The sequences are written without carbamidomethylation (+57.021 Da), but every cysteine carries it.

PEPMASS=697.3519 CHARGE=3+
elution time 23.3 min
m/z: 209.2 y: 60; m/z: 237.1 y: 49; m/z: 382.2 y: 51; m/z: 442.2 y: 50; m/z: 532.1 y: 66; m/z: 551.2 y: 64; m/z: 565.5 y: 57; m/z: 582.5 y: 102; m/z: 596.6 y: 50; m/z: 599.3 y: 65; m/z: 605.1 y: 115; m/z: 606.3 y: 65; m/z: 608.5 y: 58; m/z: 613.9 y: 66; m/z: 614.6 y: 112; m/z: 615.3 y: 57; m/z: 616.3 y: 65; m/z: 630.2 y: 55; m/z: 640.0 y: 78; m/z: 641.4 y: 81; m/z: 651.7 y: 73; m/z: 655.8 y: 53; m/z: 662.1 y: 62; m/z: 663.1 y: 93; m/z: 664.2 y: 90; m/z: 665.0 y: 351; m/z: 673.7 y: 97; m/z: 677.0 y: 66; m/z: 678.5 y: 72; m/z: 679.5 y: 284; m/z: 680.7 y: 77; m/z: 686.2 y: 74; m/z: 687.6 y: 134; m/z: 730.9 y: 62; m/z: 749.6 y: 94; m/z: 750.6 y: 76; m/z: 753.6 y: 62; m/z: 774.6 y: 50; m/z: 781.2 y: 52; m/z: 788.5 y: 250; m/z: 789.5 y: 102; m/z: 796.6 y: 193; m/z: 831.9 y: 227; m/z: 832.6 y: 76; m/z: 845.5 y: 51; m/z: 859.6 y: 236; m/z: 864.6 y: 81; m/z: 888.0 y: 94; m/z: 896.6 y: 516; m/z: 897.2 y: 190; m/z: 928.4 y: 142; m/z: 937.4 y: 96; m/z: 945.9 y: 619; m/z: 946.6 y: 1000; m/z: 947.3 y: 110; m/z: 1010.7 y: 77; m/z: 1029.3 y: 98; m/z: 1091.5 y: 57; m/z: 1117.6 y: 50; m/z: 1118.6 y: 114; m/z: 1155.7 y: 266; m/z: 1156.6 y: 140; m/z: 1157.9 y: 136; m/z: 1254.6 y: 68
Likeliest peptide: AKVEAMCEAAGLASSPNGAKK [almost certain]
Modifications: only the fixed ones | Elemental formula: C86H148N26O30S2 | Calculated monoisotopic mass: 2089.0296 Da | Matched intensity: 30% | Bond coverage: 9 of 20 | Neutral mass: 2089.034 Da | Order not shown by the fragments: A1-K2, C7-G11, P16-K21
Ion assignments:
614.6: y_6
788.5: y_8
859.6: y_9
730.9: y_15^2
796.6: y_16^2
831.9: y_17^2
896.6: y_18^2
945.9: y_19^2
1118.6: b_11
616.3: b_12^2
789.5: y_8 isotope

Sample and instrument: Experimental condition: organism: Thraustochytrium sp; strain: ATCC 26185; material: cells; treatment: NaCl 0 g/L. Protease used: trypsin. The method of fragmentation was CID. MS2 resolution: low (0.5 m/z tolerance).